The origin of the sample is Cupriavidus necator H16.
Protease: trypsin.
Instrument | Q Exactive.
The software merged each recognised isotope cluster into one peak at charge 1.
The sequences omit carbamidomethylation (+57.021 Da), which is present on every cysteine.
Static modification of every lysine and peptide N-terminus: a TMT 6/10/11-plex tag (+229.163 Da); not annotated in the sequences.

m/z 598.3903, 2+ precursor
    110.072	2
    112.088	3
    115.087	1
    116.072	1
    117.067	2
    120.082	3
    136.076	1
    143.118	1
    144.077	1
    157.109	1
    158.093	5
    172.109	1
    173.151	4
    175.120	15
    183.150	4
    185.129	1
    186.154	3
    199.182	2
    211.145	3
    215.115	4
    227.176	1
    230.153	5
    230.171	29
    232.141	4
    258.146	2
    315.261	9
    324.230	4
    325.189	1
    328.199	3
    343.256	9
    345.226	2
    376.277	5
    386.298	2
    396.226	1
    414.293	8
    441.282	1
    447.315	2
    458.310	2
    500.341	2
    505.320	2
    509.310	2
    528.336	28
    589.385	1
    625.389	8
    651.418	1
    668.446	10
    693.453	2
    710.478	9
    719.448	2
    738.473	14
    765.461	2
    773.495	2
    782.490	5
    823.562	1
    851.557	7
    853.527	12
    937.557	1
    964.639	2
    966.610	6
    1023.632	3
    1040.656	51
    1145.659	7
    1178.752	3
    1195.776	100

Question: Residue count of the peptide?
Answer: 9 amino acid residues.

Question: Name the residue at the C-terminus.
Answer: Arginine, R.

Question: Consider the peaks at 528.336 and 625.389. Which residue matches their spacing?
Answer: Measured gap 97.053 versus residue mass 97.053: a match to proline (P).

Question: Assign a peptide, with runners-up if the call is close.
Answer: LANPILIGR (very high, 99%)

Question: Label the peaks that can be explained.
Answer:
175.120	y1
232.141	y2
345.226	y3
458.310	y4
668.446	y6
782.490	y7
853.527	y8
343.256	b1
414.293	b2
528.336	b3
625.389	b4
738.473	b5
851.557	b6
964.639	b7
157.109	y1-H2O
158.093	y1-NH3
215.115	y2-NH3
328.199	y3-NH3
441.282	y4-NH3
651.418	y6-NH3
765.461	y7-NH3
315.261	a1
386.298	a2
500.341	a3
710.478	a5
823.562	a6
589.385	parent-H2O++
1195.776	parent
324.230	internal-PIL
325.189	internal-NPI
396.226	internal-ANPI
112.088	Imm-R-NH3
230.171	intact tag

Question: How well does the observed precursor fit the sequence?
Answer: Against the calculated m/z of 598.3898, the error is +0.8 ppm.

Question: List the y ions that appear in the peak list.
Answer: y1, y2, y3, y4, y6, y7 and y8.